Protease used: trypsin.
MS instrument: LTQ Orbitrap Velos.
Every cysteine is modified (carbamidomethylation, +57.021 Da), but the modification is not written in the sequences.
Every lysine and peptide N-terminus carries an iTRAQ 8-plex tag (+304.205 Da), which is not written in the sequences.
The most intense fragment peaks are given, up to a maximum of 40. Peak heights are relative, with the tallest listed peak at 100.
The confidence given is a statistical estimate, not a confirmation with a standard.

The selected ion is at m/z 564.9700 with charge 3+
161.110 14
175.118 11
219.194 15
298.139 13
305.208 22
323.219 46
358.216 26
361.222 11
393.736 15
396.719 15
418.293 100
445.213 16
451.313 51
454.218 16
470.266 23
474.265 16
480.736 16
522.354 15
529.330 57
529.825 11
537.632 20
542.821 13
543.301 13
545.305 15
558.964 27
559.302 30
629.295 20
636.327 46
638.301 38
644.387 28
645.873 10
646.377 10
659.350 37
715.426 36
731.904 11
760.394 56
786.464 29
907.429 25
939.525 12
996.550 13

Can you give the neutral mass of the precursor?
1691.888 Da = 3 × (m/z − 1.00728).

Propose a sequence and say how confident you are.
IPQ[+0.9840]AAM[+15.9949]TNADLAR (95%)

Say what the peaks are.
418.29: b1
760.39: y7
638.30: y12²⁺
659.35: y6
715.43: b4
559.30: precursor-H2O³⁺ iso1
786.46: b5
644.39: b3
558.96: precursor-H2O³⁺
907.43: y8
629.30: y12-H2O²⁺
474.27: y4
445.21: y8-H2O²⁺
480.74: y9-H2O²⁺
454.22: y8²⁺
545.31: y5
298.14: internal PQ[+0.9840]A
175.12: y1

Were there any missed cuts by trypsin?
It has none.

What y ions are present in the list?
y1, y4, y5, y6, y7, y8 and y12.

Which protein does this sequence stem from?
Large ribosomal subunit protein uL4 C-terminal domain-containing protein (PHATRDRAFT_51018, B7G1Y6), residues 294 to 306; the same sequence is also encoded elsewhere (other genes: 1).

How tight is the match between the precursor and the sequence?
m/z (calc) = 564.9679; error = +3.7 ppm.